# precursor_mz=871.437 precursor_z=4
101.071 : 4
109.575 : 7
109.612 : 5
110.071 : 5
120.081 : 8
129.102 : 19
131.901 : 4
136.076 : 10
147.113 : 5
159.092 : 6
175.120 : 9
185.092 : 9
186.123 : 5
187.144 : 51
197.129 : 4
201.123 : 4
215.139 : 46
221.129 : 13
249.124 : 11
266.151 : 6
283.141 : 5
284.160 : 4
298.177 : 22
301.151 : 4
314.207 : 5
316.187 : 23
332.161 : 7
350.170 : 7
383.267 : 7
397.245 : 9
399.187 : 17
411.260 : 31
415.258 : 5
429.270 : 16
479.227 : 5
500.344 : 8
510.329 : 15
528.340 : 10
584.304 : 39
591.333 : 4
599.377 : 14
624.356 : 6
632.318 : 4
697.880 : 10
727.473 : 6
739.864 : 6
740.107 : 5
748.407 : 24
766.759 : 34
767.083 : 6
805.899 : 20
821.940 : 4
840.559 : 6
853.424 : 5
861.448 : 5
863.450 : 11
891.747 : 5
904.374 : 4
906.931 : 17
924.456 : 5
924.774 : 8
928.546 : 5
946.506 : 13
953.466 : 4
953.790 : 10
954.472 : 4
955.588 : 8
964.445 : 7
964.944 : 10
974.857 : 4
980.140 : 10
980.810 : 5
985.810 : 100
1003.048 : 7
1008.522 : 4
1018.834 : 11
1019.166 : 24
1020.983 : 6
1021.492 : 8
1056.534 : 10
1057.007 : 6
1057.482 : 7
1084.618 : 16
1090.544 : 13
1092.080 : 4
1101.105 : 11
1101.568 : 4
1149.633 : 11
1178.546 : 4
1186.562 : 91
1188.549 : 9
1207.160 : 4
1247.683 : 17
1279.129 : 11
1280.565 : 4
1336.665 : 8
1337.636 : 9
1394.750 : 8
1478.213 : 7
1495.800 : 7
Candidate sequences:
* TLTLVPSVDGKPYALDSDGNC[+71.0371]WRVYPFIER, speculative, 35%
* other, fair, 65%
Neutral mass: 3481.719 Da
Marked peaks:
- 175.120: y_1
- 805.899: y_12++
- 906.931: y_14++
- 964.445: y_15++
- 1020.983: y_16++
- 1186.562: y_19++
- 1279.129: y_21++
- 924.456: y_23+++
- 953.466: y_24+++
- 1478.213: y_25++
- 985.810: y_25+++
- 1018.834: y_26+++
- 1056.534: y_27+++
- 215.139: b_2
- 316.187: b_3
- 429.270: b_4
- 528.340: b_5
- 1247.683: y_9-H2O
- 197.129: b_2-H2O
- 298.177: b_3-H2O
- 411.260: b_4-H2O
- 510.329: b_5-H2O
- 187.144: a_2
- 500.344: a_5
- 185.092: internal-PS
- 186.123: internal-GK
- 266.151: internal-VPS-H2O
- 284.160: internal-VPS
- 301.151: internal-DGK
- 314.207: internal-TLV
- 332.161: internal-PYA
- 397.245: internal-LVPS
- 399.187: internal-PSVD
- 584.304: internal-PSVDGK
- 120.081: immonium F
- 136.076: immonium Y
- 159.092: immonium W
- 964.944: y_15++ iso1
- 1019.166: y_26+++ iso1
- 1021.492: y_16++ iso1

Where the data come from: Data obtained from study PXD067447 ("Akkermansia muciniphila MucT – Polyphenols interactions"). The analysed material came from Akkermansia muciniphila ATCC BAA-835. The sample: strain: MucT (ATCC BAA-835); material: cells; medium: basal medium; treatment: vehicle control; time: 21 h. Digested with trypsin. Instrument used: Orbitrap Exploris 480. Fragmentation used: HCD.